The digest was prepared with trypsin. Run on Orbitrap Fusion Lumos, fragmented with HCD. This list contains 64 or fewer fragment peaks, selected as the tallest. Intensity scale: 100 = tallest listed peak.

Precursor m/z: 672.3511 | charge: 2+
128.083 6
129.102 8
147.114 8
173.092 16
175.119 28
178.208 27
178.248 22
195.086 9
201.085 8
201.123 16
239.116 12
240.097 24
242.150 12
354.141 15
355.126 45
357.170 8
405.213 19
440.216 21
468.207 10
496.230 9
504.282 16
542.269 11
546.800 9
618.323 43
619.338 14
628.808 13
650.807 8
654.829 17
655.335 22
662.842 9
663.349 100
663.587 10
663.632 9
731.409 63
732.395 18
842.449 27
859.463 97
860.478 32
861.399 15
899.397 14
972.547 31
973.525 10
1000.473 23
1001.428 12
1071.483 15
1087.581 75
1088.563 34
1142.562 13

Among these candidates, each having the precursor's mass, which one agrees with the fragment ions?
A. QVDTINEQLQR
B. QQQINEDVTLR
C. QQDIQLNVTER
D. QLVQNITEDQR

(C)
The number of matched b and y ions is 1 for A, 3 for B, 8 for C and 2 for D.

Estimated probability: 0.99
Fragment ions: 175.119: y1, 405.213: y3, 504.282: y4, 618.323: y5, 731.409: y6, 859.463: y7, 972.547: y8, 1087.581: y9, 842.449: y7-NH3, 239.116: b2-H2O, 240.097: b2-NH3, 354.141: b3-H2O, 355.126: b3-NH3, 468.207: b4-NH3, 663.349: p-H2O++, 201.123: int. VT, 242.150: int. IQ